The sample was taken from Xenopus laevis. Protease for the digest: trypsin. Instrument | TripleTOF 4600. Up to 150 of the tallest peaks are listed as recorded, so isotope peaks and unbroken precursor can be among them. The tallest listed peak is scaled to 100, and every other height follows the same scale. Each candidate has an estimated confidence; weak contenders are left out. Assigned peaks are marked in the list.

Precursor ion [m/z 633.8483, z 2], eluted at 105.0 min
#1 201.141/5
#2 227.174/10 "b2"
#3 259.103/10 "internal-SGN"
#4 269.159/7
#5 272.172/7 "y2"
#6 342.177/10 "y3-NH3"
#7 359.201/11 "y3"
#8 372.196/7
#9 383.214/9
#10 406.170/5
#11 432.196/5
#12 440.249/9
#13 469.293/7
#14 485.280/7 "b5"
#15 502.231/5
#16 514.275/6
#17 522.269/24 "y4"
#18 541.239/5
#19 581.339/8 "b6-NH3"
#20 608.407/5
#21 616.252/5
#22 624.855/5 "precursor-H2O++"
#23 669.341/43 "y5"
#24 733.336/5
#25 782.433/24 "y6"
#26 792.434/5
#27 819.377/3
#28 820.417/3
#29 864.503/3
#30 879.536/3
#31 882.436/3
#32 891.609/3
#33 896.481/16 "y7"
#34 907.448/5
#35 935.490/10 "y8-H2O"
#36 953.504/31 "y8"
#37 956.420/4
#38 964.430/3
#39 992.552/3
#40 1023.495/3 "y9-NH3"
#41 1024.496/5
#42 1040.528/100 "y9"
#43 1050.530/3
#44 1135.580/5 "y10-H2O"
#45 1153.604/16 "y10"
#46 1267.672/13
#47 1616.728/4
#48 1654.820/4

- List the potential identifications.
  LLSGNLFYSPR, 99%

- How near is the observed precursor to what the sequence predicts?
  The mass error is +4.1 ppm, as the calculated m/z is 633.8457.

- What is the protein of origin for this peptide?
  Proline dehydrogenase (XELAEV_18007536mg, A0A974E0X7), residues 611 to 621; it is shared, with other genes numbering 1.

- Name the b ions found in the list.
  b2 and b5.